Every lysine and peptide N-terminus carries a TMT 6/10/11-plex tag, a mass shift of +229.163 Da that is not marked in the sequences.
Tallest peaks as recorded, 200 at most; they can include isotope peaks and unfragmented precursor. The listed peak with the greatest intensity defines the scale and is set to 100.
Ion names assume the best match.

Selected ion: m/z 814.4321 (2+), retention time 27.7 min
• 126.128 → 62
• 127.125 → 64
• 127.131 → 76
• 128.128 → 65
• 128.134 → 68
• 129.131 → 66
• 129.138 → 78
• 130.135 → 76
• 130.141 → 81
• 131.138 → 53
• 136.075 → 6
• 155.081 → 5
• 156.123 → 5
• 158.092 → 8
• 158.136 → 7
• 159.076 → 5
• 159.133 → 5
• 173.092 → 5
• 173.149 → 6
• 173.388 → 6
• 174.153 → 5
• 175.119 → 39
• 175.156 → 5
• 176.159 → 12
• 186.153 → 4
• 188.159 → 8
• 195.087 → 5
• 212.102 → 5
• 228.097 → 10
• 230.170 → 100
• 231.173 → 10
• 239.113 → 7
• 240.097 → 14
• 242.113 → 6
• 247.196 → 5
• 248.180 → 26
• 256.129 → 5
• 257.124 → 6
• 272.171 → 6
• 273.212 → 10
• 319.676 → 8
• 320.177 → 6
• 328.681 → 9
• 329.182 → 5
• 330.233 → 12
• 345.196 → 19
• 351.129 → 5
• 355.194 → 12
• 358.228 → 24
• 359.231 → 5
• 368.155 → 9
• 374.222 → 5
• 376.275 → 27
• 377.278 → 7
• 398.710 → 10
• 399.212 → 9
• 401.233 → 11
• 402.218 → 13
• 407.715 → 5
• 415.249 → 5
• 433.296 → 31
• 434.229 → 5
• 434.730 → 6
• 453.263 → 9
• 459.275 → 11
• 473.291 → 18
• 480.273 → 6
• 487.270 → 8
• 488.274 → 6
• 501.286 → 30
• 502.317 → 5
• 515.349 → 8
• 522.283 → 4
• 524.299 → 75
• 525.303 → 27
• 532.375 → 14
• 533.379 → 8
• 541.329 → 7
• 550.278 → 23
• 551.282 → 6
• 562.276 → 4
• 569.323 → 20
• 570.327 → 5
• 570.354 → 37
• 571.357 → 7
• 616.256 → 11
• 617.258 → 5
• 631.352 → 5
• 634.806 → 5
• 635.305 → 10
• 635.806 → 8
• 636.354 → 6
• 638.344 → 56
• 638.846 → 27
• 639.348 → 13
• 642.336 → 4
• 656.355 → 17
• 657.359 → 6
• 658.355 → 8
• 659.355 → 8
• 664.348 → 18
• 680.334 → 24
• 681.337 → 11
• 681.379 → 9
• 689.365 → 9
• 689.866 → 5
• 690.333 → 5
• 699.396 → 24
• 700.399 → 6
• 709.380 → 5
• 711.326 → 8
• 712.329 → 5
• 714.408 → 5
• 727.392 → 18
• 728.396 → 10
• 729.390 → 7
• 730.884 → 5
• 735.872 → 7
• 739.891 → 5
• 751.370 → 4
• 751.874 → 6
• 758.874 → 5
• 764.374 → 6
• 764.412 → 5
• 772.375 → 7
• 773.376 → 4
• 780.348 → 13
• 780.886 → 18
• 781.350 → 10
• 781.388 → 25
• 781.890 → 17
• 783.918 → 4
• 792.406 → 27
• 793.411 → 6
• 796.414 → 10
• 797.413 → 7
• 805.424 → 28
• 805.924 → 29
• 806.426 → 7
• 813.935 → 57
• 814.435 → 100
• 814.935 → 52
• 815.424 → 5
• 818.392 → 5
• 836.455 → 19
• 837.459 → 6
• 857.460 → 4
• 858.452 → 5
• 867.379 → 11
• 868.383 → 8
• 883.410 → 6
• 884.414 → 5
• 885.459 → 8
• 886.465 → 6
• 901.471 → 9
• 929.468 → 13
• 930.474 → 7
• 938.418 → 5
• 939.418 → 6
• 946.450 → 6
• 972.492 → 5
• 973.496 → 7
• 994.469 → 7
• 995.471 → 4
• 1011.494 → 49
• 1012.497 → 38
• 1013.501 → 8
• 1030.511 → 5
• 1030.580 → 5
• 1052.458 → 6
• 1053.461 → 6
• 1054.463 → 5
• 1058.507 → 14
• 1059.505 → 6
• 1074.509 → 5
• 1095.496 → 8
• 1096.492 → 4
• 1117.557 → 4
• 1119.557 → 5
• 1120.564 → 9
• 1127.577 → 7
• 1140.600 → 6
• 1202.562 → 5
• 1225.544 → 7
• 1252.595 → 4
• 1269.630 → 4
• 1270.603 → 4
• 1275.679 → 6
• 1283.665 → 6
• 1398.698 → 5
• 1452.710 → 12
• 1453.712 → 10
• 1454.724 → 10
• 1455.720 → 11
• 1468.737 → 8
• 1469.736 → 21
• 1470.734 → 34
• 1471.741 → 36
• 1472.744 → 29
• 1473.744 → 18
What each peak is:
376.275 → y1 +K
433.296 → y2 +G
570.354 → y3 +H
699.396 → y4 +E
836.455 → y5 +H
1127.577 → y7 +YQ
1283.665 → y9 +GV
642.336 → y9++
345.196 → b1 +D
402.218 → b2 +G
501.286 → b3 +V
664.348 → b4 +Y
792.406 → b5 +Q
929.468 → b6 +H
1058.507 → b7 +E
1252.595 → b9 +HG
374.222 → a2
473.291 → a3
636.354 → a4
764.412 → a5
901.471 → a6
1030.511 → a7
805.424 → prec-H2O++
814.435 → prec++
136.075 → imm(Y)
230.170 → cleaved tag
126.128 → tag reporter
127.125 → tag reporter
127.131 → tag reporter
128.128 → tag reporter
128.134 → tag reporter
129.131 → tag reporter
129.138 → tag reporter
130.135 → tag reporter
130.141 → tag reporter
131.138 → tag reporter
231.173 → cleaved tag 13C
377.278 → y1 13C
571.357 → y3 13C
700.399 → y4 13C
793.411 → b5 13C
805.924 → prec-H2O++ 13C
806.426 → prec-H2O++ 13C2
814.935 → prec++ 13C
837.459 → y5 13C
930.474 → b6 13C
1059.505 → b7 13C
Plausible peptides:
  DGVYQHEHGK (high, 99%)
PTMs: only the fixed ones
Formula: C66[13C]8H112N18[15N]2O21
Calculated monoisotopic mass: 1626.8520 Da
Mass error: -1.4 ppm
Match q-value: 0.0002
Protein match: Cathepsin B, isoform A (CtsB, Q9VY87)
Measured neutral mass: 1626.850 Da
Stretches of unproven order: none

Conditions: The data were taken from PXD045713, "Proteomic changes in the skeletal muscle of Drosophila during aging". Taxonomy: Drosophila melanogaster. Experimental condition: run type: fraction series; strain: w1118; material: thorax (skeletal muscle), male; mixed conditions: age 1 week and 8 weeks; fraction: 5. Peptides were produced with trypsin as the protease. Instrument: Orbitrap Fusion; fragmentation: HCD.